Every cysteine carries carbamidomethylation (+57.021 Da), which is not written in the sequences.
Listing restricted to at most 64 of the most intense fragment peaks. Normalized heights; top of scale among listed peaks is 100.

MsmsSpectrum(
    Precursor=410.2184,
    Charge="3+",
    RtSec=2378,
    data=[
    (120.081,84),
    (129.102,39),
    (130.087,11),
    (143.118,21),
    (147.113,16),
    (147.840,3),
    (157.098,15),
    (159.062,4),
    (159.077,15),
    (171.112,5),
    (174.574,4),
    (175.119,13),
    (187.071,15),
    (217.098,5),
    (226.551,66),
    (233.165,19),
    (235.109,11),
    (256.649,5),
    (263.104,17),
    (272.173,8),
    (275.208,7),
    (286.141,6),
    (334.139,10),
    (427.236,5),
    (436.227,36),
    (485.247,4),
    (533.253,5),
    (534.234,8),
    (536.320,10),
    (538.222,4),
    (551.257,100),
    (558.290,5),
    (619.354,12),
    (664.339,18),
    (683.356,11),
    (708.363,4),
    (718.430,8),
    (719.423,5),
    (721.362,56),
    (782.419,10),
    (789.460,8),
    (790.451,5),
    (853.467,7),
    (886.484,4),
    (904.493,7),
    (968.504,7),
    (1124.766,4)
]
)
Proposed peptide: IFDAVM[Oxidation]NFKK
Match confidence: confident, 99%
Intensity explained: 39% | Bond coverage: 8 of 9 | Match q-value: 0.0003 | Source protein: Elongation factor 2 (FOMPIDRAFT_1023239, S8E972) | Location: 284-293 | Stretches of unproven order: N7-F8
Interpreted peaks:
imm F 120.081
y1-H2O 129.102
a2 233.165
y1 147.113
y5-CH4SO 619.354
y5 683.356
y1-NH3 130.087
y6 782.419
int FDA 334.139
y4 536.320
y6-CH4SO 718.430
y7-CH4SO 789.460
y7 853.467
y2 275.208
y8 968.504
y8-CH4SO 904.493
int DAV 286.141
y7++ 427.236
b9-NH3++ 533.253
y9++ 558.290

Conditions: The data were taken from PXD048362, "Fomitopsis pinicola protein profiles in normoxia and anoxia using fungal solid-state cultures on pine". Origin (species): Fomitopsis pinicola. Proteolysis was carried out with trypsin. Mass spectrometer: Orbitrap Exploris 480.